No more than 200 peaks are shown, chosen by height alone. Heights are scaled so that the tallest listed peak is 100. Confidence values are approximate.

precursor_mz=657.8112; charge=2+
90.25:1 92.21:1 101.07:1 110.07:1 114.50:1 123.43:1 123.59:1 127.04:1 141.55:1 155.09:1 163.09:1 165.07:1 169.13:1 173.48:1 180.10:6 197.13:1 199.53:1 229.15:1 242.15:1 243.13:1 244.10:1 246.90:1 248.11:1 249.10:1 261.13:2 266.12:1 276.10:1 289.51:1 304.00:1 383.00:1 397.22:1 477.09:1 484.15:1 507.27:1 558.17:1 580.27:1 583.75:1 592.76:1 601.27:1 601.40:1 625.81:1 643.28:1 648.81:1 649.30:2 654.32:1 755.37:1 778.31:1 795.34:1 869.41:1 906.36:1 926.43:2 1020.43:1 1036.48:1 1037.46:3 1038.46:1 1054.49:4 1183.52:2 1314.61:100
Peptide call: IM[Oxidation]QGNTEQHQL, probability 90%
Mods: oxidation on M2
Elemental formula: C53H87N17O20S
Theoretical neutral mass: 1313.6034 Da
Mass error: +3.4 ppm
Intensity explained: 84%
Cleavages seen: 8 of 10
Source protein: Cyclin-dependent kinase 9 (CDK9, P50750)
Protein positions: 228-238
Organism: Homo sapiens
Precursor neutral mass: 1313.608 Da
Order not fixed by the main ion series: E7-Q8, H9-Q10
Fragment annotation: y3 = 397.22, y5 = 654.32, y6 = 755.37, y7 = 869.41, y8 = 926.43, y9 = 1054.49, y10++ = 601.27, b2 = 261.13, b10 = 1183.52, y2-H2O = 242.15, y2-NH3 = 243.13, y4-H2O = 507.27, y9-H2O = 1036.48, b2-CH4SO = 197.13, b6-H2O = 643.28, b10-NH3++ = 583.75, parent-CH4SO++ = 625.81, parent-H2O++ = 648.81, parent-NH3++ = 649.30, parent = 1314.61, immonium Q = 101.07, immonium H = 110.07

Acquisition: Material from Homo sapiens was analysed. Prep note: protease digestion skipped. MS/MS acquired on Orbitrap Fusion.